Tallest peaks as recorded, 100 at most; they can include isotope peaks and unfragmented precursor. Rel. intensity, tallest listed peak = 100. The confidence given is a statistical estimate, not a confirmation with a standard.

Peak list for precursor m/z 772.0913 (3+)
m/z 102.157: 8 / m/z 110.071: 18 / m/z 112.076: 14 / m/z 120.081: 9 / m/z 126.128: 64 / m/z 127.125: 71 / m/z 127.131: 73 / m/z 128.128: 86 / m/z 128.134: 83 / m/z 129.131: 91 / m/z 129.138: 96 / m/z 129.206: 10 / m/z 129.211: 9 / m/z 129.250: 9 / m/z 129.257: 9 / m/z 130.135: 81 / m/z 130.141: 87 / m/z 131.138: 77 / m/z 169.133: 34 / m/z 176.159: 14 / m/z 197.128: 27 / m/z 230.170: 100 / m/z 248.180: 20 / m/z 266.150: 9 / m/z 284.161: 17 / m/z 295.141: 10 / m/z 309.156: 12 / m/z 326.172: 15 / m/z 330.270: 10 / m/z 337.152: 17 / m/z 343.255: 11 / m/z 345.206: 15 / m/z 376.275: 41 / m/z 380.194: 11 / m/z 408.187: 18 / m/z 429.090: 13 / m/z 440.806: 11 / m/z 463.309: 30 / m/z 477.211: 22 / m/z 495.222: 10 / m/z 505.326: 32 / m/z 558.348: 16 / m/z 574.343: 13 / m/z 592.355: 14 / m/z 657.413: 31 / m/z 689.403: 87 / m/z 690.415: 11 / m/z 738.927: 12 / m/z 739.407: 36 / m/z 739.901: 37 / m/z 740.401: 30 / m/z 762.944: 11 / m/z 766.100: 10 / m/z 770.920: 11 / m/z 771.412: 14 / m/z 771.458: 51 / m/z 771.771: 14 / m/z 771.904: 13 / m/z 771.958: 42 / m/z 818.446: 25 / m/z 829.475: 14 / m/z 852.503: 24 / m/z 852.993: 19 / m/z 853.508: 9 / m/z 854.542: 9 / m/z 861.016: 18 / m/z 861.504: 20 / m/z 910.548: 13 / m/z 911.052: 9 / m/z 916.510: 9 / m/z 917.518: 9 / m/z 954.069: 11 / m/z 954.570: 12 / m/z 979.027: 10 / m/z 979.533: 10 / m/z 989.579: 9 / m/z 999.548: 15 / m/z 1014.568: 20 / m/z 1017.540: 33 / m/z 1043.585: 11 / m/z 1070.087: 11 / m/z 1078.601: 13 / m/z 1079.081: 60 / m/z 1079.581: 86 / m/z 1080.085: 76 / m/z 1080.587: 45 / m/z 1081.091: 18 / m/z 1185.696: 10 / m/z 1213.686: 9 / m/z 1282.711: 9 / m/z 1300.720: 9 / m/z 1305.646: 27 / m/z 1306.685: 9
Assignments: y1+ = 376.275 | y2+ = 463.309 | y3+ = 592.355 | y4+ = 689.403 | y4++ = 345.206 | y5+ = 818.446 | y7+ = 1014.568 | b1+ = 343.255 | b3+ = 558.348 | b4+ = 657.413 | b6+ = 829.475 | b8+ = 1017.540 | y3-H2O+ = 574.343 | b8-H2O+ = 999.548 | int(PVS-H2O) = 266.150 | int(PVS) = 284.161 | int(PVE) = 326.172 | intact tag = 230.170 | reporter = 126.128 | reporter = 127.125 | reporter = 127.131 | reporter = 128.128 | reporter = 128.134 | reporter = 129.131 | reporter = 129.138 | reporter = 130.135 | reporter = 130.141 | reporter = 131.138
Leading candidate: (tmt)-LSQVN(deam)GSTPVSPVEPESK(tmt)
Certainty: probable, 95%
Other contenders: none found
PTMs: a TMT 6/10/11-plex tag on the N-terminus, deamidation on N5 and a TMT 6/10/11-plex tag on K18
Monoisotopic mass: 2313.2470 Da
Precursor mass error: +2.2 ppm
Backbone bonds with an ion: 11 of 17
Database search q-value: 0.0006
From protein: Myb-binding protein 1A (Mybbp1a, O35821)
Residues: 1273-1290
Organism: Rattus norvegicus

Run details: The specimen is from Rattus norvegicus. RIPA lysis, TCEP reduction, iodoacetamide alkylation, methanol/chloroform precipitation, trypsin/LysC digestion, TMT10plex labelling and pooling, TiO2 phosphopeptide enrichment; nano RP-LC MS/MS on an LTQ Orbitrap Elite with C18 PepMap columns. Sample details: strain: INS-1E; material: cell lysate; medium: Krebs-Ringer bicarbonate HEPES buffer; multiplexed conditions: high glucose 16.7 mM and low glucose 2.5 mM at 5, 30 and 60 min. Proteolytic enzyme: trypsin. Instrument = LTQ Orbitrap Elite.